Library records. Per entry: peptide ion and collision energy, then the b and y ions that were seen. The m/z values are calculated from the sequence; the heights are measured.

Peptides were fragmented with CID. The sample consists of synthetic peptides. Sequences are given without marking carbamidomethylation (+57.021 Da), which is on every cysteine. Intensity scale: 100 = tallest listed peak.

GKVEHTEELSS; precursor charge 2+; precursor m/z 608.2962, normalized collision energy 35
(193.08,3) <y2>
(285.19,1) <b3>
(414.23,3) <b4>
(435.21,2) <y4>
(455.72,4) <b8^2>
(512.26,47) <b9^2>
(515.74,11) <y9^2>
(551.29,11) <b5>
(555.77,100) <b10^2>
(564.25,7) <y5>
(652.34,3) <b6>
(665.30,3) <y6>
(781.38,6) <b7>
(802.36,6) <y7>
(910.43,10) <b8>
(931.40,2) <y8>
(1023.51,20) <b9>
(1030.47,3) <y9>

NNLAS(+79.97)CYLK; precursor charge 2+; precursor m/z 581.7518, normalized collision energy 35
(229.09,44) <b2>
(260.20,13) <y2>
(292.15,1) <y4^2>
(342.18,68) <b3>
(375.65,2) <y5^2>
(411.17,2) <y6^2>
(413.21,18) <b4>
(423.26,10) <y3>
(467.71,24) <y7^2>
(524.73,100) <y8^2>
(740.24,4) <b6>
(750.29,42) <y5>
(821.33,67) <y6>
(903.31,5) <b7>
(934.41,36) <y7>
(1016.39,16) <b8>

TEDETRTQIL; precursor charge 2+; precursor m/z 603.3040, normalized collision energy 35
(231.10,8) <b2>
(245.19,10) <y2>
(346.12,5) <b3>
(373.24,2) <y3>
(474.29,4) <y4>
(475.17,4) <b4>
(481.21,20) <b8^2>
(537.76,100) <b9^2>
(576.21,3) <b5>
(630.39,5) <y5>
(731.44,9) <y6>
(732.32,13) <b6>
(833.36,4) <b7>
(860.48,4) <y7>
(961.42,29) <b8>
(975.51,21) <y8>
(1074.51,4) <b9>

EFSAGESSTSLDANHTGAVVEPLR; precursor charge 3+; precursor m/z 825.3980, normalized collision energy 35
(277.12,1) <b2>
(385.26,4) <y3>
(514.30,5) <y4>
(539.80,2) <y10^2>
(596.83,4) <y11^2>
(613.37,11) <y5>
(621.25,3) <b6>
(632.34,7) <y12^2>
(689.86,12) <y13^2>
(708.28,2) <b7>
(712.44,5) <y6>
(746.40,12) <y14^2>
(783.47,3) <y7>
(789.92,24) <y15^2>
(795.32,1) <b8>
(840.49,25) <y8>
(883.96,35) <y17^2>
(927.47,100) <y18^2>
(931.41,3) <b19^2>
(941.54,3) <y9>
(980.95,1) <b20^2>
(983.40,5) <b10>
(991.99,22) <y19^2>
(1020.50,81) <y20^2>
(1056.02,22) <y21^2>
(1078.60,1) <y10>
(1099.54,43) <y22^2>
(1263.68,1) <y12>

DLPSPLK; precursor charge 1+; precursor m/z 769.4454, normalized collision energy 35
(229.12,2) <b2>
(260.20,1) <y2>
(326.17,2) <b3>
(357.25,36) <y3>
(413.20,3) <b4>
(444.28,8) <y4>
(510.26,2) <b5>
(541.33,64) <y5>
(623.34,4) <b6>
(654.42,100) <y6>

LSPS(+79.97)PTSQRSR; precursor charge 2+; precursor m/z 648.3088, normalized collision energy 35
(262.15,5) <y2>
(367.70,5) <y6^2>
(416.23,61) <y7^2>
(418.25,5) <y3>
(465.17,5) <b4>
(499.72,72) <y8^2>
(517.74,3) <b9^2>
(546.31,11) <y4>
(548.25,100) <y9^2>
(561.25,5) <b10^2>
(562.23,3) <b5>
(591.77,24) <y10^2>
(633.34,15) <y5>
(734.39,2) <y6>
(831.44,19) <y7>
(878.37,2) <b8>
(998.44,3) <y8>
(1034.47,3) <b9>
(1095.49,3) <y9>
(1121.50,4) <b10>

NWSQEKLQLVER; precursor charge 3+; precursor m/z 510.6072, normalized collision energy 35
(175.12,10) <y1>
(301.13,1) <b2>
(304.16,27) <y2>
(379.23,21) <y6^2>
(387.18,8) <b6^2>
(388.16,3) <b3>
(403.23,100) <y3>
(443.72,37) <b7^2>
(516.31,71) <y4>
(564.30,60) <b9^2>
(571.83,3) <y9^2>
(613.83,9) <b10^2>
(615.35,3) <y10^2>
(644.37,67) <y5>
(645.26,37) <b5>
(678.35,7) <b11^2>
(708.39,12) <y11^2>
(757.46,17) <y6>
(773.36,15) <b6>
(885.55,1) <y7>
(886.44,11) <b7>
(1014.50,2) <b8>

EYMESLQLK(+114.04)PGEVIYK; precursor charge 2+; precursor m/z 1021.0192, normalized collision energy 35
(310.18,2) <y2>
(423.26,4) <y3>
(424.15,2) <b3>
(522.33,5) <y4>
(553.20,2) <b4>
(708.39,3) <y6>
(744.92,3) <y12^2>
(753.31,4) <b6>
(805.45,100) <y7>
(809.89,2) <b13^2>
(866.43,2) <b14^2>
(874.97,3) <y14^2>
(881.37,5) <b7>
(947.97,1) <b15^2>
(956.50,2) <y15^2>
(994.46,13) <b8>
(1047.58,30) <y8>
(1160.67,16) <y9>
(1236.59,28) <b9>
(1288.73,12) <y10>
(1401.81,4) <y11>
(1488.84,4) <y12>
(1519.71,2) <b12>
(1617.88,1) <y13>
(1618.78,3) <b13>
(1731.86,2) <b14>

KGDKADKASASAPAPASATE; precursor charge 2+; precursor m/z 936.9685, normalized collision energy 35
(301.15,4) <b3>
(407.18,2) <y4>
(429.25,4) <b4>
(478.21,1) <y5>
(500.28,3) <b5>
(565.79,2) <b12^2>
(575.27,67) <y6>
(614.32,3) <b13^2>
(615.31,26) <b6>
(646.30,5) <y7>
(649.84,9) <b14^2>
(698.36,3) <b15^2>
(733.88,22) <b16^2>
(743.36,80) <y8>
(777.40,10) <b17^2>
(786.90,5) <y17^2>
(812.92,54) <b18^2>
(814.39,38) <y9>
(844.41,7) <y18^2>
(863.44,53) <b19^2>
(872.92,22) <y19^2>
(901.47,21) <b9>
(972.51,30) <b10>
(1059.50,35) <y12>
(1130.58,100) <b12>
(1227.63,5) <b13>
(1258.63,25) <y14>
(1298.67,93) <b14>
(1373.65,5) <y15>
(1444.69,5) <y16>
(1466.76,4) <b16>
(1572.79,7) <y17>

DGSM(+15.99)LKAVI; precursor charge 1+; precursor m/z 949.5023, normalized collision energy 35
(407.12,3) <b4>
(430.30,3) <y4>
(520.21,12) <b5>
(543.39,2) <y5>
(648.30,9) <b6>
(690.42,2) <y6>
(719.34,35) <b7>
(777.45,2) <y7>
(818.41,100) <b8>
(834.48,21) <y8>